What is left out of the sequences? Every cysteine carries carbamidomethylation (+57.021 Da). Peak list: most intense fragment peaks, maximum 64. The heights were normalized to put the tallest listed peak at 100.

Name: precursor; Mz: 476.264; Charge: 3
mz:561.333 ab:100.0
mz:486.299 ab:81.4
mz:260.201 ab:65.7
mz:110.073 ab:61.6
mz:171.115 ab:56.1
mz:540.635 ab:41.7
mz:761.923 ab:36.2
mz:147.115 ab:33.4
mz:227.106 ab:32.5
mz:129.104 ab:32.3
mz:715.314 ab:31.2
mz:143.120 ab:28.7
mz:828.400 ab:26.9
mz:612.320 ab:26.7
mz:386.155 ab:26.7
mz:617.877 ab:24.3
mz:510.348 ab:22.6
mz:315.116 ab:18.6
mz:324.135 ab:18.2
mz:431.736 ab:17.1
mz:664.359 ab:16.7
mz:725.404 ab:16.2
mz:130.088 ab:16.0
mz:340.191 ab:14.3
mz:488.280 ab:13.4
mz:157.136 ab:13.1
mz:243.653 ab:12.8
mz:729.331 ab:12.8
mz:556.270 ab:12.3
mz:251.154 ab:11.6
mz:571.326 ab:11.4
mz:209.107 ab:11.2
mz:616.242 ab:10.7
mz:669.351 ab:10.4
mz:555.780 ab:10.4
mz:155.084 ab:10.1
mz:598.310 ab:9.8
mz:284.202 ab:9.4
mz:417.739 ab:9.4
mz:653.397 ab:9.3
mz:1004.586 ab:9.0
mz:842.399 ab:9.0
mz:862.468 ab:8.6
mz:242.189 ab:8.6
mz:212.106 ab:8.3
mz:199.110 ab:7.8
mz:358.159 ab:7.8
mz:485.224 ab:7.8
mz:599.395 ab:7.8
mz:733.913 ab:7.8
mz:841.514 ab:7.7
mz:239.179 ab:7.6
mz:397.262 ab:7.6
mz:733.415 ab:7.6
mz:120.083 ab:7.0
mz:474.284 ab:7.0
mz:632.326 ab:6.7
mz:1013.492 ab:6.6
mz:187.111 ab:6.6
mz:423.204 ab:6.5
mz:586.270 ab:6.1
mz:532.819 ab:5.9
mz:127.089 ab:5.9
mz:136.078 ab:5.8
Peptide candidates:
1. VDAHYEIIPEIK, confident
PTMs: none
Formula: C66H103N15O20
Calculated monoisotopic mass: 1425.7504 Da
Bonds covered: 9 of 11
Species: Brochothrix thermosphacta
Precursor neutral mass: 1425.770 Da
Peak identities:
mz:561.333 ab:100.0 unassigned
mz:486.299 ab:81.4 y4
mz:260.201 ab:65.7 y2
mz:110.073 ab:61.6 imm. H
mz:171.115 ab:56.1 unassigned
mz:540.635 ab:41.7 unassigned
mz:761.923 ab:36.2 unassigned
mz:147.115 ab:33.4 y1
mz:227.106 ab:32.5 unassigned
mz:129.104 ab:32.3 y1-H2O
mz:715.314 ab:31.2 b6
mz:143.120 ab:28.7 unassigned
mz:828.400 ab:26.9 b7
mz:612.320 ab:26.7 unassigned
mz:386.155 ab:26.7 unassigned
mz:617.877 ab:24.3 unassigned
mz:510.348 ab:22.6 unassigned
mz:315.116 ab:18.6 unassigned
mz:324.135 ab:18.2 int DAH
mz:431.736 ab:17.1 unassigned
mz:664.359 ab:16.7 y11++
mz:725.404 ab:16.2 unassigned
mz:130.088 ab:16.0 y1-NH3
mz:340.191 ab:14.3 int IPE
mz:488.280 ab:13.4 unassigned
mz:157.136 ab:13.1 unassigned
mz:243.653 ab:12.8 y4++
mz:729.331 ab:12.8 unassigned
mz:556.270 ab:12.3 unassigned
mz:251.154 ab:11.6 unassigned
mz:571.326 ab:11.4 y9++
mz:209.107 ab:11.2 unassigned
mz:616.242 ab:10.7 unassigned
mz:669.351 ab:10.4 unassigned
mz:555.780 ab:10.4 unassigned
mz:155.084 ab:10.1 unassigned
mz:598.310 ab:9.8 unassigned
mz:284.202 ab:9.4 unassigned
mz:417.739 ab:9.4 unassigned
mz:653.397 ab:9.3 unassigned
mz:1004.586 ab:9.0 y8
mz:842.399 ab:9.0 unassigned
mz:862.468 ab:8.6 unassigned
mz:242.189 ab:8.6 y2-H2O
mz:212.106 ab:8.3 b4++
mz:199.110 ab:7.8 unassigned
mz:358.159 ab:7.8 b6++
mz:485.224 ab:7.8 unassigned
mz:599.395 ab:7.8 unassigned
mz:733.913 ab:7.8 unassigned
mz:841.514 ab:7.7 y7
mz:239.179 ab:7.6 unassigned
mz:397.262 ab:7.6 unassigned
mz:733.415 ab:7.6 unassigned
mz:120.083 ab:7.0 unassigned
mz:474.284 ab:7.0 unassigned
mz:632.326 ab:6.7 unassigned
mz:1013.492 ab:6.6 unassigned
mz:187.111 ab:6.6 a2
mz:423.204 ab:6.5 b4
mz:586.270 ab:6.1 b5
mz:532.819 ab:5.9 unassigned
mz:127.089 ab:5.9 unassigned
mz:136.078 ab:5.8 imm. Y

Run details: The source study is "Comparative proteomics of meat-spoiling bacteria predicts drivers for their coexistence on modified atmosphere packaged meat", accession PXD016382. Sample conditions: material: bacterial cells; medium: meat simulation medium; time: exponential growth phase. The digest was prepared with trypsin. Note that the data were acquired on Q Exactive HF-X with HCD fragmentation.